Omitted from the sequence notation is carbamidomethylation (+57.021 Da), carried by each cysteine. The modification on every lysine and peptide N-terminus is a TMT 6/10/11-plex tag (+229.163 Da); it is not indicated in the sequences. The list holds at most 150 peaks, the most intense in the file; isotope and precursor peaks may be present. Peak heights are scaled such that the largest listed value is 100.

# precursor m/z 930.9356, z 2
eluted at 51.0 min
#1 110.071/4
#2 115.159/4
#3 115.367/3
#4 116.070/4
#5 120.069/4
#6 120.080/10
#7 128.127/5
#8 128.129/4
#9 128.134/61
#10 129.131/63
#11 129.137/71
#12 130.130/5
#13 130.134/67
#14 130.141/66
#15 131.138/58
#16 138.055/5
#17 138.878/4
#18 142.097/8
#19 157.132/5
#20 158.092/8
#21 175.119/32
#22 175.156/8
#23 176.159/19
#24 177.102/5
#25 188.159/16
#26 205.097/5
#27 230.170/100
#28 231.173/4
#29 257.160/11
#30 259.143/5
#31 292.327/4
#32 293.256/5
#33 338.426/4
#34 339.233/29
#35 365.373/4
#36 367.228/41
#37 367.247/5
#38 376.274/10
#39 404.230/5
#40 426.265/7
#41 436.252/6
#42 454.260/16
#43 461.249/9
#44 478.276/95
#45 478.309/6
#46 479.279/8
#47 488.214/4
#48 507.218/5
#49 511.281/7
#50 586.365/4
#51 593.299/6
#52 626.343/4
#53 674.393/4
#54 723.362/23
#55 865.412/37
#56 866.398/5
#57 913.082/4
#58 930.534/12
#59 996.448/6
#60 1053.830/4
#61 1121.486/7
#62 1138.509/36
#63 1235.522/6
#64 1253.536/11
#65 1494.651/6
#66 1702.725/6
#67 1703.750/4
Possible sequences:
* HSGPN[+0.9840]SADSANDGFVR 0.99
PTMs: deamidation on N5; Monoisotopic mass: 1859.8601 Da; Explained intensity: 84%; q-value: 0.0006; Source protein: Heterogeneous nuclear ribonucleoprotein F (HNRNPF, P52597); Taxon: Homo sapiens; Order not shown by the fragments: S6-D8, S9-N11, G13-V15
Explained peaks: 175.119 [y1+], 478.276 [y4+], 593.299 [y5+], 865.412 [y8+], 1138.509 [y11+], 1253.536 [y12+], 1494.651 [y15+], 367.228 [b1+], 454.260 [b2+], 511.281 [b3+], 723.362 [b5+], 996.448 [b8+], 158.092 [y1-NH3+], 257.160 [y2-NH3+], 404.230 [y3-NH3+], 461.249 [y4-NH3+], 1121.486 [y11-NH3+], 1235.522 [y12-H2O+], 436.252 [b2-H2O+], 339.233 [a1+], 426.265 [a2+], 177.102 [internal GF-CO], 205.097 [internal GF], 110.071 [imm. H], 120.080 [imm. F], 230.170 [tag ion], 128.127 [reporter ion], 128.129 [reporter ion], 128.134 [reporter ion], 129.131 [reporter ion], 129.137 [reporter ion], 130.130 [reporter ion], 130.134 [reporter ion], 130.141 [reporter ion], 131.138 [reporter ion], 231.173 [tag ion iso1], 479.279 [y4+ iso1]

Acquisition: Sample origin: Homo sapiens. Conditions of this sample: strain: KKU-213; material: biliary tract cancer cells; extract: whole proteome. Protease for the digest: trypsin. The instrument was Q Exactive.